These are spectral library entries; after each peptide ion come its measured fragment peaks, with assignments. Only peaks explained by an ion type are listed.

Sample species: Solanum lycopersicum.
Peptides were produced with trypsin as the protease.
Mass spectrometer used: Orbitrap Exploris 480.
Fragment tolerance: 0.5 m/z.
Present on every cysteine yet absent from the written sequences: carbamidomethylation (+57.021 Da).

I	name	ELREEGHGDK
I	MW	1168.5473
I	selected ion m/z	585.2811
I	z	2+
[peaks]
(129.14 225) (y(1)-H2O), (147.02 222) (y(1)), (262.04 111) (y(2)), (319.20 372) (y(3)), (455.03 360) (b(8)^2 or y(8)-H2O^2), (500.25 230) (a(4)), (520.81 457) (y(9)^2), (576.32 1000) (prec-H2O^2), (642.31 103) (y(6)), (714.35 166) (b(6))
(851.36 196) (b(7)), (908.54 188) (b(8)), (1023.37 512) (b(9)), (1040.45 105) (y(9))
END
Match confidence: very strong

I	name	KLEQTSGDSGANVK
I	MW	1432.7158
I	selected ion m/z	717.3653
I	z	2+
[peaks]
(129.08 1000) (y(1)-H2O), (499.15 439) (b(4)), (690.19 507) (y(7)), (834.38 838) (y(9)), (935.45 753) (y(10)), (1063.44 556) (y(11)), (1074.53 510) (b(11)), (1188.56 833) (b(12)), (1192.52 641) (y(12)), (1193.40 434) (y(12) isotope)
END
Match confidence: very strong